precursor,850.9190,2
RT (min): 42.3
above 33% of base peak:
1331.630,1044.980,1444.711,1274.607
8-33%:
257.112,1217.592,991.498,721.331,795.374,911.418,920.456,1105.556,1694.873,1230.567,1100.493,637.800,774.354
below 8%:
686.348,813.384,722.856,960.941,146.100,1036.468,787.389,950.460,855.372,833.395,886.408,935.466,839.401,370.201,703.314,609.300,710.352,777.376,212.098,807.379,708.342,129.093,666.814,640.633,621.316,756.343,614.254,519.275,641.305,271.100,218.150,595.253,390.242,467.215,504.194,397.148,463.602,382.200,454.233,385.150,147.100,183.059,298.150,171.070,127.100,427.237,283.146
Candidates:
- [+57.0215]-AQLGGPEAAKSDETAAK (0.70)
- none of these (0.30)
Ions assigned:
| m/z | ion |
|---|---|
| 218.15 | y2 |
| 370.20 | b3 |
| 390.24 | y4 |
| 427.24 | b4 |
| 467.22 | b5-NH3 |
| 519.28 | y5 |
| 609.30 | y12^2 |
| 637.80 | y13^2 |
| 703.31 | y7-H2O |
| 710.35 | b7 |
| 721.33 | y7 |
| 722.86 | y15^2 |
| 920.46 | y9 |
| 991.50 | y10 |
| 1217.59 | y12 |
| 1274.61 | y13 |
| 1331.63 | y14 |
| 1444.71 | y15 |

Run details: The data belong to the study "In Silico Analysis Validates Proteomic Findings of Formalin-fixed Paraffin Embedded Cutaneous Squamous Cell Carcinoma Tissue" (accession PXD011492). Sample source (organism): Homo sapiens. Laser-capture microdissected FFPE tissue was extracted in RapiGest/TEAB with heat, reduced with TCEP, alkylated with iodoacetamide, digested with trypsin and desalted on Oasis HLB. Label-free LC-MS/MS was run on an LTQ Orbitrap. The protease used was trypsin. Note that the instrument was LTQ Orbitrap.